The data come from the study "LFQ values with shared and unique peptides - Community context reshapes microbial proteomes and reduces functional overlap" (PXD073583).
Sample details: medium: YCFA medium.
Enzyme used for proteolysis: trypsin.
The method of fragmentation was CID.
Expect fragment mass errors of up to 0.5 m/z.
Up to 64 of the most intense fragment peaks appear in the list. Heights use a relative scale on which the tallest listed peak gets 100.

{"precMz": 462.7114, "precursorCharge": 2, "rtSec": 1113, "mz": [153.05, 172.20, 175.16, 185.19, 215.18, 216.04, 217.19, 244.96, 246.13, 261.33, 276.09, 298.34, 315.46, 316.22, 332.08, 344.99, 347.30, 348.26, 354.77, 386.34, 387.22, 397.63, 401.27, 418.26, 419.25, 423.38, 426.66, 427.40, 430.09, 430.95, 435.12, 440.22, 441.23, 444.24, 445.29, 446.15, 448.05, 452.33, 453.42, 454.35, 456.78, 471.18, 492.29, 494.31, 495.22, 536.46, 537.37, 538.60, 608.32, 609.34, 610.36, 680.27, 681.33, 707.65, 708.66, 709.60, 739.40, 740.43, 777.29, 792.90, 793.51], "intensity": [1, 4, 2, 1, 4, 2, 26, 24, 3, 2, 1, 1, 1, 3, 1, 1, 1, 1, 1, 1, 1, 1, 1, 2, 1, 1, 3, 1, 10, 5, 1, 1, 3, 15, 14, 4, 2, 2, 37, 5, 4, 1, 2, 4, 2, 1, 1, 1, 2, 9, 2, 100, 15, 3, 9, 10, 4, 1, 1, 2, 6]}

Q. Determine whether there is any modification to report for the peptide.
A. Yes, list oxidation on M6.

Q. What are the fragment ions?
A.
ion	m/z
y4	494.31
y5 +D	609.34
y6 +A	680.27
y7 +I	793.51
b2 +MI	244.96
b3 +A	316.22
a2	217.19
precursor-H2O^2+	453.42
y4 isotope	495.22
y5 isotope	610.36
y6 isotope	681.33

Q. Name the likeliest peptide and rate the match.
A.
1) MIADAM[Oxidation]EK - firm, 99%

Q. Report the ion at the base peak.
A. m/z 680.27 is labelled y6, which refers to the last 6 residues (ADAMEK), charge 1+.

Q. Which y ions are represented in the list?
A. y4, y5, y6 and y7.

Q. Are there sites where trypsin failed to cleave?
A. The peptide contains none.

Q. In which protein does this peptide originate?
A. Chaperonin GroEL (groEL, A0A1M5YVS5, Butyrivibrio fibrisolvens), residues 159 to 166.